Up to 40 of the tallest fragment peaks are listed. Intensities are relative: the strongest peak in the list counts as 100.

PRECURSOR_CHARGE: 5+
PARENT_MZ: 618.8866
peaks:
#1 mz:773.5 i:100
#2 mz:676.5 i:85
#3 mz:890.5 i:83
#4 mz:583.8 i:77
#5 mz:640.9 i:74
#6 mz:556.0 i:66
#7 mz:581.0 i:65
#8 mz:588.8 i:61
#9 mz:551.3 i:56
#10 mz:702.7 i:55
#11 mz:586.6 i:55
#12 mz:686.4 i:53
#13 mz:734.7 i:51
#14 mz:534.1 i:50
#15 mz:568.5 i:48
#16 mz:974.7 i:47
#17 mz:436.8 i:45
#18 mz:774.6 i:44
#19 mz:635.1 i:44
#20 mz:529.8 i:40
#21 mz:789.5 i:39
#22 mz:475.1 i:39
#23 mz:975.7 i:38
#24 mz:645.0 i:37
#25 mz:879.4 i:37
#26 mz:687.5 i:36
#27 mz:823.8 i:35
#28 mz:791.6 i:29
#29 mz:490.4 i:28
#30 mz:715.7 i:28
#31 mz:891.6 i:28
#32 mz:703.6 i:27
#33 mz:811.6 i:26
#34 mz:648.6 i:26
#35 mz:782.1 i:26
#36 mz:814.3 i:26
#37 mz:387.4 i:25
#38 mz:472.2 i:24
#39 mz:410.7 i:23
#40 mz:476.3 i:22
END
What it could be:
1) [Carbamidomethyl]-HGAVC[Carbamidomethyl]HTGAPDATLHTVHPDSVSSSYSSR (confidence 0.10)
2) H[Carbamidomethyl]GAVC[Carbamidomethyl]HTGAPDATLHTVHPDSVSSSYSSR (confidence 0.10)
3) HGAVC[Carbamidomethyl]H[Carbamidomethyl]TGAPDATLHTVHPDSVSSSYSSR (confidence 0.05)
4) HGAVC[Carbamidomethyl]HTGAPD[Carbamidomethyl]ATLHTVHPDSVSSSYSSR (confidence 0.05)
The peaks do not settle the modification site.
Assignments under the best match:
773.5: y7
890.5: y25+++
640.9: b18+++
686.4: y6
774.6: y7 iso1
823.8: y15++
791.6: y23+++ or b15++
387.4: y7++
410.7: b7++

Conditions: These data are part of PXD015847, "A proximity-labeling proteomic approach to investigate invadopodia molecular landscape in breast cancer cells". The sample comes from Homo sapiens. Experimental condition: strain: MDA-MB-231; material: cells; extract: avidin pulldown of biotinylated proteins. The protease here was trypsin. Instrument: LTQ Orbitrap Velos. Fragment tolerance: 0.5 m/z.